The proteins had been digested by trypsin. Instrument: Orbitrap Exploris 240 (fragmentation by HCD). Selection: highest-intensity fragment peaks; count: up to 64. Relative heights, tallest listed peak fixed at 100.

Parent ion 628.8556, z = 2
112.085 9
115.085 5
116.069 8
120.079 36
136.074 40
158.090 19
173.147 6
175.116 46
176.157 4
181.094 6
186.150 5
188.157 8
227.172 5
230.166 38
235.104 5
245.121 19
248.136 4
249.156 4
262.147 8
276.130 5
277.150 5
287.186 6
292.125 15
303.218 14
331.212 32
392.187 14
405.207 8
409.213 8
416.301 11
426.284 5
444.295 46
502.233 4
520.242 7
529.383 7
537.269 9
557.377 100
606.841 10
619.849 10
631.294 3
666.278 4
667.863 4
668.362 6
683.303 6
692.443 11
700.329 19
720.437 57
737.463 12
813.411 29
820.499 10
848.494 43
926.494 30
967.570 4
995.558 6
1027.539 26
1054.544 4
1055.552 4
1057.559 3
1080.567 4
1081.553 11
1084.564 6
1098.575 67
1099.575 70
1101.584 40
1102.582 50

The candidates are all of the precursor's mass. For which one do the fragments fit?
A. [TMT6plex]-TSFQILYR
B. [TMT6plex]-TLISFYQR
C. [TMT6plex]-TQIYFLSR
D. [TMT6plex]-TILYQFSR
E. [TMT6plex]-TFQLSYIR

Answer: D

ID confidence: 99%
Annotated peaks:
112.085 → Imm-R-NH3
120.079 → Imm-F
136.074 → Imm-Y
158.090 → y1-NH3
175.116 → y1
227.172 → int IL
230.166 → intact tag
235.104 → int FS
245.121 → y2-NH3
248.136 → int QF-CO
249.156 → int LY-CO
262.147 → y2
276.130 → int QF
277.150 → int LY
292.125 → int YQ
303.218 → a1
331.212 → b1
392.187 → y3-NH3
405.207 → int LYQ
409.213 → y3
416.301 → a2
426.284 → b2-H2O
444.295 → b2
520.242 → y4-NH3
529.383 → a3
537.269 → y4
557.377 → b3
619.849 → prec-H2O²⁺
683.303 → y5-NH3
692.443 → a4
700.329 → y5
720.437 → b4
813.411 → y6
820.499 → a5
848.494 → b5
926.494 → y7
967.570 → a6
995.558 → b6